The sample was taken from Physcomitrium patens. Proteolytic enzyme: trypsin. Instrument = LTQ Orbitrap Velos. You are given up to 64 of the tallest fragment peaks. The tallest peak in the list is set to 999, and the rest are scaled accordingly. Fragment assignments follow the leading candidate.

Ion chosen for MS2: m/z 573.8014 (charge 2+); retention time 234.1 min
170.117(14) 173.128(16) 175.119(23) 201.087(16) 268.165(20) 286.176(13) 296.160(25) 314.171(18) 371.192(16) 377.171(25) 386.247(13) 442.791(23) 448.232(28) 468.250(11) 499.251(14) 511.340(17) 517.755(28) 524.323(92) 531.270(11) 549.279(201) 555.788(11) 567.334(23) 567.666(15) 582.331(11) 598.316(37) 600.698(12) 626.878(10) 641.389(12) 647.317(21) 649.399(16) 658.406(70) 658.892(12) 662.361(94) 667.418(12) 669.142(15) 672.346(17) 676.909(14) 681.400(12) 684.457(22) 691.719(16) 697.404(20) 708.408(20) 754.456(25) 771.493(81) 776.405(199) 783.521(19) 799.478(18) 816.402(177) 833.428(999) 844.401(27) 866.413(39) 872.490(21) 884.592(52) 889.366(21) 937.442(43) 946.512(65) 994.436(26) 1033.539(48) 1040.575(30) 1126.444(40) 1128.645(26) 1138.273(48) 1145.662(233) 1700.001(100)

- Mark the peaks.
    175.119 y(1) +R
  448.232 y(3) +C(+57.02)L
  549.279 y(4) +T
  662.361 y(5) +I
  776.405 y(6) +N
  833.428 y(7) +G
  946.512 y(8) +L
  1033.539 y(9) +S
  201.087 b(2) +(+42.01)-AS
  314.171 b(3) +L
  371.192 b(4) +G
  598.316 b(6) +NI
  531.270 y(4)-H2O
  816.402 y(7)-NH3
  296.160 b(3)-H2O
  286.176 a(3)

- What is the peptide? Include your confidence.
  (+42.01)-ASLGNITC(+57.02)LR
Probability: 99%
Other possibilities: none found

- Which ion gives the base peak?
  m/z 833.428, ion y(7), the last 7 residues (GNITCLR), charge 1+.

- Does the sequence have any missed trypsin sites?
  Zero missed sites.